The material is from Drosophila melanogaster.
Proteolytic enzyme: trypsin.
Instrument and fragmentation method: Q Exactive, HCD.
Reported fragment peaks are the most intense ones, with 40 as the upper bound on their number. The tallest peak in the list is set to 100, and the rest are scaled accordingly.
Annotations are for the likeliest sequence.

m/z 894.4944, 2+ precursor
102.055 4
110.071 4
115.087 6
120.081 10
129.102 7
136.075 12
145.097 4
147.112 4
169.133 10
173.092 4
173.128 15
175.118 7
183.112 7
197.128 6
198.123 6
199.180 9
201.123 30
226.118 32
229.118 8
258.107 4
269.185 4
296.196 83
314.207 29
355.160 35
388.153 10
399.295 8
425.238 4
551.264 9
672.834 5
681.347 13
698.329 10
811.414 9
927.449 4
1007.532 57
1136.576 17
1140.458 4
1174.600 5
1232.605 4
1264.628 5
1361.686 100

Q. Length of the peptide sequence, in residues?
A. Residue count: 16.

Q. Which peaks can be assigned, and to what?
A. y1+ +R (175.118), y5+ (551.264), y6+ +F (698.329), y7+ +L (811.414), y9+ +PV (1007.532), y10+ +E (1136.576), y11+ +Q (1264.628), y12+ +P (1361.686), y12++ (681.347), b2+ +IS (201.123), b3+ +I (314.207), y12-NH3++ (672.834), b2-H2O+ (183.112), b3-H2O+ (296.196), a2+ (173.128), PV-CO internal (169.133), PV internal (197.128), PQ-CO internal (198.123), PQ internal (226.118), QE internal (258.107), PQE internal (355.160), immonium E (102.055), immonium F (120.081)

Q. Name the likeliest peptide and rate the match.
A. ISIIPQEPVLFSGTMR (fairly high)

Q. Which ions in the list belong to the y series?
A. y1, y5, y6, y7, y9, y10, y11 and y12.